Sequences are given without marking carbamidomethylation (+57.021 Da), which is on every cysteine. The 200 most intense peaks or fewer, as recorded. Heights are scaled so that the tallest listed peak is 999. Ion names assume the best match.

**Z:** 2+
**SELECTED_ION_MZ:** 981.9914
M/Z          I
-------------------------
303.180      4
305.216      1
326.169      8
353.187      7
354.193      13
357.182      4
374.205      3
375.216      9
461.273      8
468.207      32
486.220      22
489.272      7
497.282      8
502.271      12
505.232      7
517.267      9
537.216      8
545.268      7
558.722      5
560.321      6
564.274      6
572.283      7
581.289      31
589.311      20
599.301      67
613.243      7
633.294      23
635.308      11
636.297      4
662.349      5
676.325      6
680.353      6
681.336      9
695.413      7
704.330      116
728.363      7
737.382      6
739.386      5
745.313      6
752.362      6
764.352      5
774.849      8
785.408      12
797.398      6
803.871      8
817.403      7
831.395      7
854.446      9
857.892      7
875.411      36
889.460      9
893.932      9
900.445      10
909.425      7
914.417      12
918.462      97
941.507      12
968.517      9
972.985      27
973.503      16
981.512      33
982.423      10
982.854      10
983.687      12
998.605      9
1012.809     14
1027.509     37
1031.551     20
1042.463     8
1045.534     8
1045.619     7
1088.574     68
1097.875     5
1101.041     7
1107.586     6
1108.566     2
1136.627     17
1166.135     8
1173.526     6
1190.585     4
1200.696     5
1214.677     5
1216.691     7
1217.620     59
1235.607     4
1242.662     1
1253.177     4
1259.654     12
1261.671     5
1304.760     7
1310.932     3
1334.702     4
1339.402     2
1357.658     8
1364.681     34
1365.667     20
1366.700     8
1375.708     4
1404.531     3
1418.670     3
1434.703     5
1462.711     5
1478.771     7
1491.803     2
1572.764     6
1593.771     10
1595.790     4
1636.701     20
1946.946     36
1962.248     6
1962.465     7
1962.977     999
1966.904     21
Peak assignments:
* 303.180 = y2 +QR
* 502.271 = y4 +QA
* 589.311 = y5 +S
* 704.330 = y6 +D
* 918.462 = y7 +K[hydroxyisobutyryl]
* 1031.551 = y8 +I
* 1088.574 = y9 +G
* 1217.620 = y10 +E
* 1364.681 = y11 +F
* 739.386 = y12++ +I
* 486.220 = b4
* 599.301 = b5 +I
* 875.411 = b7 +FE
* 1045.534 = b9 +GI
* 1259.654 = b10 +K[hydroxyisobutyryl]
* 357.182 = y3-NH3
* 572.283 = y5-NH3
* 900.445 = y7-H2O
* 353.187 = b3-H2O
* 468.207 = b4-H2O
* 581.289 = b5-H2O
* 728.363 = b6-H2O
* 914.417 = b8-H2O
* 1027.509 = b9-H2O
* 1357.658 = b11-NH3
* 1572.764 = b13-NH3
* 972.985 = parent-H2O++
* 1962.977 = parent
* 489.272 = internal IDIF
* 505.232 = internal DIFE
Call: EQIDIFEGIK[hydroxyisobutyryl]DSQAQR [probable]
Elemental formula: C84H135N23O31 | Calculated monoisotopic mass: 1961.9694 Da | Bond coverage: 10 of 15 | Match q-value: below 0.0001 | Protein: Succinate--CoA ligase [GDP-forming] subunit beta, mitochondrial (Suclg2, Q9Z2I8) | Location: 192-207 | Species: Mus musculus

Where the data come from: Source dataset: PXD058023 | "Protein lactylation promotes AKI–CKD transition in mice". Sample from Mus musculus. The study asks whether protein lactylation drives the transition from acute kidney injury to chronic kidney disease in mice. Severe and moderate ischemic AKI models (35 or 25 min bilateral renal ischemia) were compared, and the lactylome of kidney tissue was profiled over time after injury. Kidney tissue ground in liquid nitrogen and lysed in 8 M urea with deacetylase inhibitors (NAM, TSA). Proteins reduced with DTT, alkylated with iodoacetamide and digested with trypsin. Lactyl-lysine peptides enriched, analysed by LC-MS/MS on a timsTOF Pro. Sample conditions: material: kidney. The proteins were cleaved with trypsin. Measurements were performed with timsTOF Pro as the instrument. Multiply charged fragments may be listed at their singly charged m/z, since the data were charge-deconvoluted.